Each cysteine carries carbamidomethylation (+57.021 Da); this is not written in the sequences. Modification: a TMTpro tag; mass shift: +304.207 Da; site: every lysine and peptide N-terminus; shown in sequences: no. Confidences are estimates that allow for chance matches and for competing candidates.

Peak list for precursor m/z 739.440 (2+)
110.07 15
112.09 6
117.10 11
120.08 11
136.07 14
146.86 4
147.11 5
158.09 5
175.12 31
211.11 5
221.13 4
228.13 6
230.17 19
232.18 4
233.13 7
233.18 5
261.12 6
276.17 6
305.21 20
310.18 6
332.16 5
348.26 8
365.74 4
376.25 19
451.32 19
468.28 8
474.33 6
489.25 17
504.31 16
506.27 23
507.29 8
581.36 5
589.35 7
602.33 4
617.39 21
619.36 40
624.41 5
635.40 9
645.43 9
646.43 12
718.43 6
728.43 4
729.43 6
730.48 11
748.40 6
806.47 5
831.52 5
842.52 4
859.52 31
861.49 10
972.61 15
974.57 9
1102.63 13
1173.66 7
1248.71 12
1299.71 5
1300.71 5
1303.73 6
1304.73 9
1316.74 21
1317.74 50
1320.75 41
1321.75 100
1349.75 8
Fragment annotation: 112.09 R-NH3 immonium, 136.07 Y immonium, 158.09 y(1)-NH3, 175.12 y(1), 305.21 intact tag, 332.16 internal PYA, 348.26 a(1), 376.25 b(1), 489.25 y(4)-NH3, 504.31 b(2), 506.27 y(4), 602.33 y(5)-NH3, 617.39 b(3), 619.36 y(5), 730.48 b(4), 748.40 y(6), 831.52 a(5), 859.52 b(5), 861.49 y(7), 972.61 b(6), 974.57 y(8), 1102.63 y(9)
Leading candidate: AQLLELPYAR
Probability correct: 99%
Close rivals: none in contention
Theoretical neutral mass: 1476.8625 Da | From protein: Serpin B9 (SERPINB9, P50453) | Taxon: Homo sapiens | Observed mass: 1476.865 Da | Order not shown by the fragments: P7-A9

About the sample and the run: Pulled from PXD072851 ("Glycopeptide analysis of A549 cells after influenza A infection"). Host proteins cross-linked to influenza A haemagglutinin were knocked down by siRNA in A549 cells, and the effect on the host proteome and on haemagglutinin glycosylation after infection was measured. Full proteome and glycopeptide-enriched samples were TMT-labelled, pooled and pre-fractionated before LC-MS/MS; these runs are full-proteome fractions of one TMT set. Proteins were cut into peptides with trypsin. Fragmentation type: HCD.